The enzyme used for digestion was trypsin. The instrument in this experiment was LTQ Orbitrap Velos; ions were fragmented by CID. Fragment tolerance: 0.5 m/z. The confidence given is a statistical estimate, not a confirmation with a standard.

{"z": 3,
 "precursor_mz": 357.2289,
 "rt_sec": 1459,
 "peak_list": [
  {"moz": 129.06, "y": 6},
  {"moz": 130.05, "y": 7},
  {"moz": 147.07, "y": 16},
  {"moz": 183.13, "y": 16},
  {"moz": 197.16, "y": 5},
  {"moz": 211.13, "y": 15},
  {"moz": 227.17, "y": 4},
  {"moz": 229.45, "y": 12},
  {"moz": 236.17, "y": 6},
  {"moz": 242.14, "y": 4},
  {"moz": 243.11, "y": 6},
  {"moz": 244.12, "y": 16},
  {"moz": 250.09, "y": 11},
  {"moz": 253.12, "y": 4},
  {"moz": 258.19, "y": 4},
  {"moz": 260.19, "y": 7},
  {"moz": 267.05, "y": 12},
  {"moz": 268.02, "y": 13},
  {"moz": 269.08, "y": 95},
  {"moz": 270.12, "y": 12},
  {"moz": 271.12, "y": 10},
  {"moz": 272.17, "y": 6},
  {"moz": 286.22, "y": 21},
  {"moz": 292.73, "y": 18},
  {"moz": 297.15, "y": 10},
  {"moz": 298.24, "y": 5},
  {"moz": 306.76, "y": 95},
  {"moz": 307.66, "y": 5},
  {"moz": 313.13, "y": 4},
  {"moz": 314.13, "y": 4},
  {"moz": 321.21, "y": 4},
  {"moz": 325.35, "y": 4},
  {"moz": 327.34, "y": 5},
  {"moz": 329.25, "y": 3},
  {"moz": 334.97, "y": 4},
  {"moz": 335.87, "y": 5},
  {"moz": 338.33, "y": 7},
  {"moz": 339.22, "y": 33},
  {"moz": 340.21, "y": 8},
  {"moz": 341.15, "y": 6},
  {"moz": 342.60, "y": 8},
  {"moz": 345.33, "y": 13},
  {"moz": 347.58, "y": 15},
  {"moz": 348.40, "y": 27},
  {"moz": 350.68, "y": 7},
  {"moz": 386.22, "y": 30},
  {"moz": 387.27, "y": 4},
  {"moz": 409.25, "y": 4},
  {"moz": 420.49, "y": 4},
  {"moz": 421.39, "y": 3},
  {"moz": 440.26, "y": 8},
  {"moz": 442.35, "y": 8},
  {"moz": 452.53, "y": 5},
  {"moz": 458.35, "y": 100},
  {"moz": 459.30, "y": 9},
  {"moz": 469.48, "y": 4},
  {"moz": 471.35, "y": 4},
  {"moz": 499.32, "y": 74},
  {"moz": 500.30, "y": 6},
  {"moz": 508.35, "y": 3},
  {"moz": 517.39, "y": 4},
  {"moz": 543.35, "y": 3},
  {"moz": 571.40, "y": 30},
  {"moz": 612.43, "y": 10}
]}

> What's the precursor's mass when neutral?
First m/z − 1.00728, then × 3: 1068.665 Da.

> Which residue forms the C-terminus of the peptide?
Lysine, symbol K.

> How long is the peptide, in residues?
9 residues in total.

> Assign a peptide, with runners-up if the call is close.
RTQIIITPK 99%

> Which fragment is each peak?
[(147.07, "y1"), (244.12, "y2"), (345.33, "y3"), (458.35, "y4"), (571.40, "y5"), (286.22, "y5 2+"), (258.19, "b2"), (386.22, "b3"), (499.32, "b4"), (250.09, "b4 2+"), (612.43, "b5"), (306.76, "b5 2+"), (227.17, "y2-NH3"), (440.26, "y4-H2O"), (387.27, "b3 13C"), (459.30, "y4 13C"), (500.30, "b4 13C")]